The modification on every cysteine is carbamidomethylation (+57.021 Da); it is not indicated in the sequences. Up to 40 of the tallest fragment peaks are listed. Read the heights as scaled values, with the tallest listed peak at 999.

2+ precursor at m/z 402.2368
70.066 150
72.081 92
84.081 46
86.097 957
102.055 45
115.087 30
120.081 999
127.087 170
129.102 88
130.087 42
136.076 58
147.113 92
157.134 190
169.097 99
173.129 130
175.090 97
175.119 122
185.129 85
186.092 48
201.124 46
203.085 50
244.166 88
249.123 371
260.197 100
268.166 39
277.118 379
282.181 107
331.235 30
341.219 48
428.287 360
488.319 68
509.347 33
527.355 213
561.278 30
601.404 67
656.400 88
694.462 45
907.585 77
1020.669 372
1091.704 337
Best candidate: FEVPALK, 99%
Molecular formula: C39H62N8O10
Theoretical neutral mass: 802.4589 Da
Precursor mass error: +0.2 ppm
Protein's organism: Nematostella vectensis
Observed mass: 802.459 Da
Ions assigned: 147.113 y1, 260.197 y2, 331.235 y3, 428.287 y4, 527.355 y5, 656.400 y6, 277.118 b2, 129.102 y1-H2O, 130.087 y1-NH3, 249.123 a2, 157.134 internal-AL-CO, 169.097 internal-PA, 185.129 internal-AL, 268.166 internal-VPA, 282.181 internal-PAL, 70.066 imm(P), 72.081 imm(V), 84.081 imm(K-NH3), 86.097 imm(L/I), 102.055 imm(E), 120.081 imm(F)

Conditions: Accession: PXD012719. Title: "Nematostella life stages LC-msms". Sampled organism(s): Nematostella vectensis. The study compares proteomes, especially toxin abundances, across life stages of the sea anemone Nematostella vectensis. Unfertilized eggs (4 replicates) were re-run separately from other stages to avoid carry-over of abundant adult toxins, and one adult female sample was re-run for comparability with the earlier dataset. Protein digestion was performed with trypsin. For these measurements the instrument was Q Exactive. Fragment m/z values are singly charged equivalents where a charge could be assigned, and as recorded otherwise.